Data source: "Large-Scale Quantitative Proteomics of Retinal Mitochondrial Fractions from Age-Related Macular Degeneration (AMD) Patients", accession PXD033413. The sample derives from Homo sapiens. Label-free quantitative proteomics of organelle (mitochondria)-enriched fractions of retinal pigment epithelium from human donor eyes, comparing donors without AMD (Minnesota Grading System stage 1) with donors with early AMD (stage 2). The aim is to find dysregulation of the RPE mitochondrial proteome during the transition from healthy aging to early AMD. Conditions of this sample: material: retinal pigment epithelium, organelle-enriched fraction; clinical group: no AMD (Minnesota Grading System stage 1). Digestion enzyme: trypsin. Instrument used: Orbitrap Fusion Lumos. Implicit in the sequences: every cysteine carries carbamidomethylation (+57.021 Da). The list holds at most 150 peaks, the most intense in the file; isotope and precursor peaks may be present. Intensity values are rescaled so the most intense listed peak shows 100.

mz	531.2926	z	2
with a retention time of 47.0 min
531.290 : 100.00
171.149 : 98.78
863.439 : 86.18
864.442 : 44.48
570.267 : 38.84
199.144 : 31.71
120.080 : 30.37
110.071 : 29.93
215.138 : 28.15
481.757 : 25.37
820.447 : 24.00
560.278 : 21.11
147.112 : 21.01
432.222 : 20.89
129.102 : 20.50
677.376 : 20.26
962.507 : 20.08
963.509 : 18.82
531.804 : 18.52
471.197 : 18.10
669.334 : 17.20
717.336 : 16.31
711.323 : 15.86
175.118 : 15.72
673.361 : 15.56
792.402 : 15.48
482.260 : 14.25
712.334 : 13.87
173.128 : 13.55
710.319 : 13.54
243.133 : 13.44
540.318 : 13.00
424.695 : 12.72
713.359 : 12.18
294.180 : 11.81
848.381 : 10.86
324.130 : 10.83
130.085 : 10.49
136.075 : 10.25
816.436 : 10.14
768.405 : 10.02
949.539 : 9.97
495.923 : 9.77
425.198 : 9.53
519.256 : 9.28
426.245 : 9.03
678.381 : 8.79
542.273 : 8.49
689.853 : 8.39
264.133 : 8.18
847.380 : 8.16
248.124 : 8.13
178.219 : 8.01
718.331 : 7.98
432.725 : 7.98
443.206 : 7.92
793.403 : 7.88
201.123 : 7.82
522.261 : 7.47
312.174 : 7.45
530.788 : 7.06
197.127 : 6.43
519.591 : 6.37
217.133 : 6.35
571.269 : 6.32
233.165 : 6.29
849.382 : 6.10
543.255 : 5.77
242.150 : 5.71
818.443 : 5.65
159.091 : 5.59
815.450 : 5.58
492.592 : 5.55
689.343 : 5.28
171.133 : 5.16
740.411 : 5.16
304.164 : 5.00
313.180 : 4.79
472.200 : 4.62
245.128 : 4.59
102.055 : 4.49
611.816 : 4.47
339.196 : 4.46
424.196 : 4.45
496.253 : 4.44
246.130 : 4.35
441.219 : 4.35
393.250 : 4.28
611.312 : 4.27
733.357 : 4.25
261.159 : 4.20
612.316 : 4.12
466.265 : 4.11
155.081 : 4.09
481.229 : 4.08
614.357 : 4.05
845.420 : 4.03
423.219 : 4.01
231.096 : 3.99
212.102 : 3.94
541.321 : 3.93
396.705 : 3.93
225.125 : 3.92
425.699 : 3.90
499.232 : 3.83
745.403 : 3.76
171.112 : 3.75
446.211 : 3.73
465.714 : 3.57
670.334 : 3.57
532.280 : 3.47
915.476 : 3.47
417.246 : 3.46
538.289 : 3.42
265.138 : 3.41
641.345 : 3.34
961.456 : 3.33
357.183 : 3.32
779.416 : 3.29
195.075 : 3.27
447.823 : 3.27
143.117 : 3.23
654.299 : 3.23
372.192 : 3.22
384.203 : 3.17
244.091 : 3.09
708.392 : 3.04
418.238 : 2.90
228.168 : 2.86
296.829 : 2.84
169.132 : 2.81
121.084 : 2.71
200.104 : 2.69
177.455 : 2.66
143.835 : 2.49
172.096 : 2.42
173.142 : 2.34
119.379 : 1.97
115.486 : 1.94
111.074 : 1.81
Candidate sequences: {"VVADHFVFK": "secure"}
Mods: none
Elemental formula: C52H76N12O12
Calculated monoisotopic mass: 1060.5706 Da
Taxon: Homo sapiens
Marked peaks:
ion	m/z
y1	147.112
y2	294.180
y3	393.250
y4	540.318
y5	677.376
y6	792.402
y6(2+)	396.705
y7	863.439
y7(2+)	432.222
y8	962.507
y8(2+)	481.757
b2	199.144
b5	522.261
b6	669.334
b7	768.405
b8	915.476
y1-18	129.102
y1-17	130.085
y7-18(2+)	423.219
a2	171.149
a7	740.411
p(2+)	531.290
int(VA-28)	143.117
int(VA)	171.112
int(ADH)	324.130
int(HFV)	384.203
int(ADHF)	471.197
int(DHFV)	499.232
imm H	110.071
imm F	120.080
imm H M+1	111.074
imm F M+1	121.084
y7(2+) M+1	432.725
int(ADHF) M+1	472.200
y8(2+) M+1	482.260
y4 M+1	541.321
b6 M+1	670.334
y5 M+1	678.381
y6 M+1	793.403
y7 M+1	864.442
y8 M+1	963.509